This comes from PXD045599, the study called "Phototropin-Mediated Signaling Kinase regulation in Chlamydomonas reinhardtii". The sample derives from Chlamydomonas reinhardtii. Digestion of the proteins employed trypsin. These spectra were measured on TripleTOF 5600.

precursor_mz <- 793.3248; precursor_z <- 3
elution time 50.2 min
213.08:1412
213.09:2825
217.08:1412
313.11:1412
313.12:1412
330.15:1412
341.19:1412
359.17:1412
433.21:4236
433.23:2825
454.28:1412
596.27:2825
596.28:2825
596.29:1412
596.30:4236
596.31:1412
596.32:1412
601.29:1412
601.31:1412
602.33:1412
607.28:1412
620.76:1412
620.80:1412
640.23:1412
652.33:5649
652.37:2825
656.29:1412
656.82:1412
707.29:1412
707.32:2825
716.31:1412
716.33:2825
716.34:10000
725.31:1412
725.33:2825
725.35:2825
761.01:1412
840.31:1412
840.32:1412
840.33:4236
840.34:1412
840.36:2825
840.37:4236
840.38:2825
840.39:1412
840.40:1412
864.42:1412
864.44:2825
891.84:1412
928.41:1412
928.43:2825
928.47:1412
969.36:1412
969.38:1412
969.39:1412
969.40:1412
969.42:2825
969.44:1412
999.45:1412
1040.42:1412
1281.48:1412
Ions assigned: 433.21: y4 | 596.28: y5 +Y | 725.33: y6 +E | 840.34: y7 +D | 969.39: y8 +E | 1040.42: y9 +A | 341.19: b3 +RPS | 454.28: b4 +L | 601.31: b5 +M[Oxidation] | 716.34: b6 +D | 928.41: b8 +PD | 999.45: b9 +A | 891.84: b16++ | 359.17: y3-NH3 | 1281.48: y12-H3PO4 | 840.32: y16-H3PO4++ | 864.42: b8-CH4SO | 620.76: b12-H3PO4++ | 656.29: b13-H3PO4++
Sequences that fit:
1. RPSLM[Oxidation]DPDAGS[Phospho]DAEDEYGNSR (confidence 0.99)
Calculated mass: 2376.9166 Da
Mass error: +15.1 ppm
Cleavages seen: 12 of 20
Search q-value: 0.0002
Protein: PF6 protein (CHLRE_10g434400v5, Q9ATK5)
Taxon: Chlamydomonas reinhardtii
Order taken from the database: R1-S3, P7-D8, G10-D12, G18-R21